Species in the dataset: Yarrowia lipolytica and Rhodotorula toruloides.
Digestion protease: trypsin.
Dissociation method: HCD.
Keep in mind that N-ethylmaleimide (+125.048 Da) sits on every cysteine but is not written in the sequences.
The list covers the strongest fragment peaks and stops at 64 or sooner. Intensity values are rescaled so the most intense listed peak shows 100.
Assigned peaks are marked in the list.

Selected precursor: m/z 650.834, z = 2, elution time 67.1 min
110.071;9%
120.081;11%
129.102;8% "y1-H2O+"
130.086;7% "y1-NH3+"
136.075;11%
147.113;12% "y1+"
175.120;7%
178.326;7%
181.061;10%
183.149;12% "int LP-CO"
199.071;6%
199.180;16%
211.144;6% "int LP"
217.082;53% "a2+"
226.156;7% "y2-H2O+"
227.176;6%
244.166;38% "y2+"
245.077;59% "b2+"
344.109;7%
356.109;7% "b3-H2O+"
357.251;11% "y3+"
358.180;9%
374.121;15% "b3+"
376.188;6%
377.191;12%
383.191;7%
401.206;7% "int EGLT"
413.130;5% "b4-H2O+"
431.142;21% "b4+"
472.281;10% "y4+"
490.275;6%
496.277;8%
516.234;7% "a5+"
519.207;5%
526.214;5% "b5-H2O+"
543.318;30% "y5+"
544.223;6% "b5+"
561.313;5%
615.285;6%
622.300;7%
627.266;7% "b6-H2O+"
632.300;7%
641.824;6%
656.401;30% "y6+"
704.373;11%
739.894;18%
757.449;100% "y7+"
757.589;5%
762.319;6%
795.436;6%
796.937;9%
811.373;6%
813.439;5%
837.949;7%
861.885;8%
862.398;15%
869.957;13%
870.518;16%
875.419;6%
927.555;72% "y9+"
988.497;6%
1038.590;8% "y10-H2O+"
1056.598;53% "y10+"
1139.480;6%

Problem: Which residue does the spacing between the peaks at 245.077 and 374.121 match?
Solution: The distance between the peaks is 129.044, which fits the residue mass of glutamate (E), 129.043.

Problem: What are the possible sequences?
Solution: {"DEEGLTLADLPK": "high, 99%"}

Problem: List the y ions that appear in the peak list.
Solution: y1, y2, y3, y4, y5, y6, y7, y9 and y10.

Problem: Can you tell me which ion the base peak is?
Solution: The identity of the m/z 757.449 peak is y7+: the last 7 residues (TLADLPK), charge 1+.